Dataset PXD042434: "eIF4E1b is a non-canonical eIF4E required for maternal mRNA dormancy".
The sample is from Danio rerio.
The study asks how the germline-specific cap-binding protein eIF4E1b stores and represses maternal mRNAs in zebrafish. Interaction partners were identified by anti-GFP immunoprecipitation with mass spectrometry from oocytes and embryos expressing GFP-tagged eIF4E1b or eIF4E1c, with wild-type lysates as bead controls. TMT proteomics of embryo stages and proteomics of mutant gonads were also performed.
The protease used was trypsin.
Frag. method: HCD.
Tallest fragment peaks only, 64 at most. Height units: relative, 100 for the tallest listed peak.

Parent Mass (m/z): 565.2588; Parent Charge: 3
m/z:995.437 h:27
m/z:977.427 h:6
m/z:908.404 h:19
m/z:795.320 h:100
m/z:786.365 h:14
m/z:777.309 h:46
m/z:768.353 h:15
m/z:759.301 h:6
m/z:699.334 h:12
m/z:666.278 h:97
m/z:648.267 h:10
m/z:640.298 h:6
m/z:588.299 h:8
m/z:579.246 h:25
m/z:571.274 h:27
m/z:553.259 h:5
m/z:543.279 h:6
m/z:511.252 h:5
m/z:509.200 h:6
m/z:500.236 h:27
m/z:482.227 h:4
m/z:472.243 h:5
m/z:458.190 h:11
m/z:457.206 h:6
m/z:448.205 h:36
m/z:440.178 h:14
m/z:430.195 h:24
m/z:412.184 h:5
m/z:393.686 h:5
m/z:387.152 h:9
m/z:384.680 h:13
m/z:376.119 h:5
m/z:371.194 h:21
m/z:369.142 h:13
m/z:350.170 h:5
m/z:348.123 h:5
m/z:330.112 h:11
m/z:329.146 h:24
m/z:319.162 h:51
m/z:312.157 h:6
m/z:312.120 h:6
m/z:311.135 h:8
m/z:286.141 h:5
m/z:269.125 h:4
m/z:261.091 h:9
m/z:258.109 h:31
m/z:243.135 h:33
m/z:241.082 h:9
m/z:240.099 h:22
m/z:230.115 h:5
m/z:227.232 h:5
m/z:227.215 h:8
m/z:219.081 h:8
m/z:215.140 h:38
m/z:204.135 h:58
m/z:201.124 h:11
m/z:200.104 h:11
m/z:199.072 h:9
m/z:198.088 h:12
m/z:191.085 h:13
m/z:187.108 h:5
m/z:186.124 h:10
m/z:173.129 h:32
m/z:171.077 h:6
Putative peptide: IEQEAQSLESMEDGK
Est. probability: 0.99
Chemical formula: C68H112N18O30S; Error: +2.0 ppm; Intensity explained: 87%; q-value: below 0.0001; Protein match: Myosin-9a isoform X1 (myh9a, A0A8M2BD16); Species: Danio rerio; Observed mass: 1692.755 Da; Stretches of unproven order: I1-E2, G14-K15
Explained peaks: 795.320 -> y7; 666.278 -> y6; 204.135 -> y2; 319.162 -> y3; 777.309 -> y7-H2O; 215.140 -> a2; 448.205 -> y4; 243.135 -> b2; 173.129 -> int(SL-CO); 258.109 -> int(EQ); 500.236 -> b4; 571.274 -> b5; 995.437 -> y9; 579.246 -> y5; 430.195 -> y4-H2O; 329.146 -> int(QEA); 240.099 -> int(EQ-H2O); 371.194 -> b3; 908.404 -> y8; 768.353 -> b7-H2O; 786.365 -> b7; 369.142 -> int(EQE-H2O); 191.085 -> int(SM-CO); 699.334 -> b6; 330.112 -> int(ESM-H2O); 201.124 -> int(SL); 458.190 -> int(EQEA); 200.104 -> int(AQ); 648.267 -> y6-H2O; 186.124 -> y2-H2O; 261.091 -> int(ME); 387.152 -> int(EQE); 219.081 -> int(SM); 311.135 -> int(QEA-H2O); 457.206 -> int(QEAQ); 543.279 -> a5; 977.427 -> y9-H2O; 187.108 -> y2-NH3; 230.115 -> int(EQ-CO); 348.123 -> int(ESM); 376.119 -> int(MED); 472.243 -> a4; 553.259 -> b5-H2O; 482.227 -> b4-H2O